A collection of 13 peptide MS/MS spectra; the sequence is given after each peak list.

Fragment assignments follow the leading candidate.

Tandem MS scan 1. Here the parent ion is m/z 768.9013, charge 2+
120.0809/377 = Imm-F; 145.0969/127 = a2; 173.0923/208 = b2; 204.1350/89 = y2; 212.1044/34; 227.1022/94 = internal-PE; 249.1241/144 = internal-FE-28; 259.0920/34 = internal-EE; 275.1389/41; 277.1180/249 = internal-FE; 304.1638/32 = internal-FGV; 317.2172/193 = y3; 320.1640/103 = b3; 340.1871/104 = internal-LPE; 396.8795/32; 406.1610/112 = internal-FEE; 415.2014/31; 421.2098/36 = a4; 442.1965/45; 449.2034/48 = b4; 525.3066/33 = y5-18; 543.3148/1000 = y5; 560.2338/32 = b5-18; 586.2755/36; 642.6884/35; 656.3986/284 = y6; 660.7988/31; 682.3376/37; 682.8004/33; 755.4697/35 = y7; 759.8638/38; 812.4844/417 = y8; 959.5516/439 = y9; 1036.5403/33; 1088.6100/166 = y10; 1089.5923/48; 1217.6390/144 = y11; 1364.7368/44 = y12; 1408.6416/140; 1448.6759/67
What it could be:
#1 TAFEEFGVLPELGK	0.99
Elemental formula: C72H109N15O22; Precursor error: +0.6 ppm; Matched intensity: 87%

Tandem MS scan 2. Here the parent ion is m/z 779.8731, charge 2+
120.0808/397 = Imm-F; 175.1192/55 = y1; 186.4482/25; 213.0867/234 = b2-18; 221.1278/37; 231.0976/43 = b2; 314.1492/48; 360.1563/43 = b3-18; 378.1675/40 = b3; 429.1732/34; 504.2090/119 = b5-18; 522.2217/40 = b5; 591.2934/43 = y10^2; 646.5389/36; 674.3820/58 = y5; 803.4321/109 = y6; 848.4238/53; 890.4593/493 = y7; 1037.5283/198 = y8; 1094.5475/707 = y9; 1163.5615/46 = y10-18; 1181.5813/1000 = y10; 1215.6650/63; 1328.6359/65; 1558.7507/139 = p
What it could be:
#1 (ac)-STFSGFSEEELKR	0.99
Elemental formula: C68H103N17O25; Precursor error: +0.3 ppm; Matched intensity: 91%

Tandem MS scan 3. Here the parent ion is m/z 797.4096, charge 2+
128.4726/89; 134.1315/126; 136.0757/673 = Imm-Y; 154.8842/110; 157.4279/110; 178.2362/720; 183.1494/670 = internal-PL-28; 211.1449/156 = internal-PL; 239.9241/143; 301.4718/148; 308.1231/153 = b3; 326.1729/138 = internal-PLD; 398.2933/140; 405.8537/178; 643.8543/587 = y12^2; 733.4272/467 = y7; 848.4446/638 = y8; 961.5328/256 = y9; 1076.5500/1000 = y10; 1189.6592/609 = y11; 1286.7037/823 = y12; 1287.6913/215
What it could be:
#1 SGYPLDLDTLTVGSR	0.90
Elemental formula: C69H112N18O25; Precursor error: +0.0 ppm; Matched intensity: 76%

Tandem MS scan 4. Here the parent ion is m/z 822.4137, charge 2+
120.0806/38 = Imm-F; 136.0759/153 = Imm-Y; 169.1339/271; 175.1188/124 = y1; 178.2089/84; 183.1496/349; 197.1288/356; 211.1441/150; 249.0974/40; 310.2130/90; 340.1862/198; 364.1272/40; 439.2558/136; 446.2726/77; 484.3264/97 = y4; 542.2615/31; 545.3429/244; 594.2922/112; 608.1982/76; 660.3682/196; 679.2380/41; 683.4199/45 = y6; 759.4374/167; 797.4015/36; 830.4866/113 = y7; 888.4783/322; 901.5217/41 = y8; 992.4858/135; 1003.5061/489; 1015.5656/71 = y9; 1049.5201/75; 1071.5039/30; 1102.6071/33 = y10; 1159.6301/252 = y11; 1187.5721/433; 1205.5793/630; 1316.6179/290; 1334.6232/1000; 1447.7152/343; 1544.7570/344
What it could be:
#1 SSYFGSNAFAQPVLR	0.90
Elemental formula: C75H110N20O22; Precursor error: +1.5 ppm; Matched intensity: 12%; Protein match: E3 SUMO-protein ligase RanBP2-like (LOC113492734, A0A7E5VD10); Protein's organism: Trichoplusia ni

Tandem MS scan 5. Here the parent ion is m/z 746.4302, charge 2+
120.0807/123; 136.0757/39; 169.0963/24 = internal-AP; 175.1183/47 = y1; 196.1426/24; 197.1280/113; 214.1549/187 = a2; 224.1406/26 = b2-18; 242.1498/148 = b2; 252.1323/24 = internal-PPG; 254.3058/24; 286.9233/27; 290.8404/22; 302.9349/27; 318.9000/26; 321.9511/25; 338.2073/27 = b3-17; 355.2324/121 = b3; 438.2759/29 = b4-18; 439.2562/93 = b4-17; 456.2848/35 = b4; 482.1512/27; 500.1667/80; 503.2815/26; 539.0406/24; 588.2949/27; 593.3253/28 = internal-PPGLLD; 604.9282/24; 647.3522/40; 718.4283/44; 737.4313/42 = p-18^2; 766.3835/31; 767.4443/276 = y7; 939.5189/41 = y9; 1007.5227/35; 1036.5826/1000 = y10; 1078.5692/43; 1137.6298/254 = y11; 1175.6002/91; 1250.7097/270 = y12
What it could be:
#1 QLLTPTAPPGLLDR	0.90
Elemental formula: C67H114N18O20; Precursor error: +0.1 ppm; Matched intensity: 74%; Protein match: Nucleolar protein dao-5-like (LOC113504951, A0A7E5WR87); Protein's organism: Trichoplusia ni

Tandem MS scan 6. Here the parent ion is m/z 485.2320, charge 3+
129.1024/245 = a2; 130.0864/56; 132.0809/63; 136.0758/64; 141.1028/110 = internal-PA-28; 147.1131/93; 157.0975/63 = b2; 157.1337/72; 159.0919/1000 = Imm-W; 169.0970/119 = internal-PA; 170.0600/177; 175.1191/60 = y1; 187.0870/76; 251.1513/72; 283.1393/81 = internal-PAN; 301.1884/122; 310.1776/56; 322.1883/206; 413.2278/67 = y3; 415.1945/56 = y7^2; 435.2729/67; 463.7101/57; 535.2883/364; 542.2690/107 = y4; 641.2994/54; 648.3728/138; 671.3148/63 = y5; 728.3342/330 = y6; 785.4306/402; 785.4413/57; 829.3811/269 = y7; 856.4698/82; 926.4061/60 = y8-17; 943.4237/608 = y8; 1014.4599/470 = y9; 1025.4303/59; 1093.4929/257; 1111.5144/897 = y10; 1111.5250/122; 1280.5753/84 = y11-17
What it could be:
#1 GVWPANTGEEHTR	0.99
Elemental formula: C62H92N20O21; Precursor error: -0.3 ppm; Matched intensity: 63%

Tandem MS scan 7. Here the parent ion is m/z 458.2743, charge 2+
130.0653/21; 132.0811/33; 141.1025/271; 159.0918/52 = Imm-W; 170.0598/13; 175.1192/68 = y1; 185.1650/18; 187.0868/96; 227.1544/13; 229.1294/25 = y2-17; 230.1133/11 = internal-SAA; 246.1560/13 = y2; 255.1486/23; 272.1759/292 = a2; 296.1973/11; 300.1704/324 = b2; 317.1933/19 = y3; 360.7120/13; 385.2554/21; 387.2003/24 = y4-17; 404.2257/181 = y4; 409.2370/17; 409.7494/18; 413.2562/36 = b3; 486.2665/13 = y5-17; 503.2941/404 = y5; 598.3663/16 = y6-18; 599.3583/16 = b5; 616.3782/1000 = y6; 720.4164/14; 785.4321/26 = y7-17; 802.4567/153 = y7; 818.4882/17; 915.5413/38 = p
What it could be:
#1 LWLVSAAR	0.99
Elemental formula: C43H70N12O10; Precursor error: +0.3 ppm; Matched intensity: 82%

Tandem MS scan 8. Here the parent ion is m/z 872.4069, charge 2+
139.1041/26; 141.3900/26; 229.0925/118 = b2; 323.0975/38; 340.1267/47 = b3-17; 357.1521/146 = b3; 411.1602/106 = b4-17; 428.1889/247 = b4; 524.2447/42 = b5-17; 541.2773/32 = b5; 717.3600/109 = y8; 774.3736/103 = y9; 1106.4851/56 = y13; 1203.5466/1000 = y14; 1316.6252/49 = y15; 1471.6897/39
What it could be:
#1 NNQALPSGGMGPGSGSQGK	0.90
Elemental formula: C69H114N24O27S; Precursor error: -0.8 ppm; Matched intensity: 94%; Protein match: E3 SUMO-protein ligase PIAS2 isoform X1 (LOC113505171, A0A7E5WS08); Protein's organism: Trichoplusia ni

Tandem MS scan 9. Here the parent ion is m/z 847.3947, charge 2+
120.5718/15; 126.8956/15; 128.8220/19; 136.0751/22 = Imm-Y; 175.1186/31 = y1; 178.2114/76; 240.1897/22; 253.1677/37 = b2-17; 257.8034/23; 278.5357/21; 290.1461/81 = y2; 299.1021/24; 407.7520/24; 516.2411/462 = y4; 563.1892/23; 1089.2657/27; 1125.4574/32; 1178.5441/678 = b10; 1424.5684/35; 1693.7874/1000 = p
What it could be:
#1 IRPGEYYPSDPEDR	0.90
Elemental formula: C74H108N20O26; Precursor error: +0.3 ppm; Matched intensity: 87%; Protein match: U2 snRNP-associated SURP motif-containing protein isoform X1 (LOC113501834, A0A7E5WES7); Protein's organism: Trichoplusia ni

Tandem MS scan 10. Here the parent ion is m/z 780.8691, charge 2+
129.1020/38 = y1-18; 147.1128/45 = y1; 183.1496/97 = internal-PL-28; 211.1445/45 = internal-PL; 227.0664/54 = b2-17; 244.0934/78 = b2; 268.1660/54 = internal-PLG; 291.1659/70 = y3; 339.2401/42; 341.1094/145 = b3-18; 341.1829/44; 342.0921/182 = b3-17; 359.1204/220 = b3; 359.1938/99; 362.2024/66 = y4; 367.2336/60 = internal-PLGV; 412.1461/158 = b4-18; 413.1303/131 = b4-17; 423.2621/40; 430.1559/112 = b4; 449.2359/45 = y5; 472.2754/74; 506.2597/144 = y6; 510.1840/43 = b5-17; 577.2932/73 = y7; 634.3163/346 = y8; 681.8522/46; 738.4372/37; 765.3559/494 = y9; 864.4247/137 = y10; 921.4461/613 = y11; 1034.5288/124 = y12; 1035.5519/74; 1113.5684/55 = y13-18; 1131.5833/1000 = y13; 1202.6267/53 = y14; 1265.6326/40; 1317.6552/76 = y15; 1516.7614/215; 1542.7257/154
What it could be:
#1 QDDAPLGVMGAGSAGSK	0.99
Elemental formula: C63H105N19O25S; Precursor error: -0.8 ppm; Matched intensity: 85%; Protein match: Ataxin-2-like protein (LOC113495904, A0A7E5VQT9); Protein's organism: Trichoplusia ni

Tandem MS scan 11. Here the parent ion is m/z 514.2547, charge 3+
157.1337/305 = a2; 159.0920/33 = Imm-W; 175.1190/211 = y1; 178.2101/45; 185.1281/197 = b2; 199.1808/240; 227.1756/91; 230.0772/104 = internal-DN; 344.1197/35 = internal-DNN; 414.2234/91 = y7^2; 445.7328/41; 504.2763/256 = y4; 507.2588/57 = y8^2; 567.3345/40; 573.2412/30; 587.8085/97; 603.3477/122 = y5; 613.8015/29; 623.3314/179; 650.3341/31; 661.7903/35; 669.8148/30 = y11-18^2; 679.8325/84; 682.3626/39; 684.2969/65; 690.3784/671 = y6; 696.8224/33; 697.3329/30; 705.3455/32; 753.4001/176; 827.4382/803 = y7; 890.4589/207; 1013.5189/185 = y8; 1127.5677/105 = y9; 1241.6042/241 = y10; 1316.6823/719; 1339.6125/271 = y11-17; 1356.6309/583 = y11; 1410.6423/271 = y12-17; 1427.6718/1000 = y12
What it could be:
#1 LADNNWHSVSIER	0.99
Elemental formula: C66H101N21O22; Precursor error: -0.5 ppm; Matched intensity: 71%

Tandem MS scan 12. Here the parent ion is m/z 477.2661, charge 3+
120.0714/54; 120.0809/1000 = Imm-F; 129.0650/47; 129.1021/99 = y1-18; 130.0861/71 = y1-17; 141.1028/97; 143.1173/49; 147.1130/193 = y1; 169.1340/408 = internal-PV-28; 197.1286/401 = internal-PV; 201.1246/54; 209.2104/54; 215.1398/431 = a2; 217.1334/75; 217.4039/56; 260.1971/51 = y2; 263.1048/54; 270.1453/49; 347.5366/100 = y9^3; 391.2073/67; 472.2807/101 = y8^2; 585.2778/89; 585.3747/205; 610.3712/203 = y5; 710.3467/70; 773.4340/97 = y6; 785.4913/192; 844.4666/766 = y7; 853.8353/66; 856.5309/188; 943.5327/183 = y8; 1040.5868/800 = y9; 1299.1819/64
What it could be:
#1 EIFPVAYHNVLK	0.95
#2 ELFPVAYHNVLK	0.05
These differ only by I and L, which have the same mass.
Elemental formula: C69H104N16O17; Precursor error: -0.0 ppm; Matched intensity: 76%

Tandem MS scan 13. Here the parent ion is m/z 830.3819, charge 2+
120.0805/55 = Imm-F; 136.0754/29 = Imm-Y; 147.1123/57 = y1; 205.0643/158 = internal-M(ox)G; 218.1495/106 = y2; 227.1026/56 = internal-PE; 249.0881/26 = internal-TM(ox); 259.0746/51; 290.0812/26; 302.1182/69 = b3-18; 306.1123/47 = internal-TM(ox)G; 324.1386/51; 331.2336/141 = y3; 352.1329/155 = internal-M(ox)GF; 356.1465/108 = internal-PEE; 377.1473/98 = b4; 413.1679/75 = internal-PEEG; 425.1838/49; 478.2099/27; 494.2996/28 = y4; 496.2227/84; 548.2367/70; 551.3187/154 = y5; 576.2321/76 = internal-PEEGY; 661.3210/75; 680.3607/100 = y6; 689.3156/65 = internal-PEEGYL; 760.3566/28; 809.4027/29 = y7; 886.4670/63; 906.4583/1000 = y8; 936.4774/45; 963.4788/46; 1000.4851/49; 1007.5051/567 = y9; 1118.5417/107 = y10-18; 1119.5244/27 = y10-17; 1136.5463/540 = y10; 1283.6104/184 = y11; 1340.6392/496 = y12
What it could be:
#1 ATM(ox)GFETPEEGYLAK	0.99
Elemental formula: C73H110N16O26S; Precursor error: -0.3 ppm; Matched intensity: 87%

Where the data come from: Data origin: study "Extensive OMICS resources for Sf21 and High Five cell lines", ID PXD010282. Organisms in this study: Spodoptera frugiperda and Trichoplusia ni. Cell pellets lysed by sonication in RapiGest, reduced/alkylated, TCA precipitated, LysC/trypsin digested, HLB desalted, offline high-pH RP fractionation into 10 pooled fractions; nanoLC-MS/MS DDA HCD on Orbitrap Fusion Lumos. Proteins were proteolysed with trypsin. Multiply charged fragments may be listed at their singly charged m/z, since the data were charge-deconvoluted.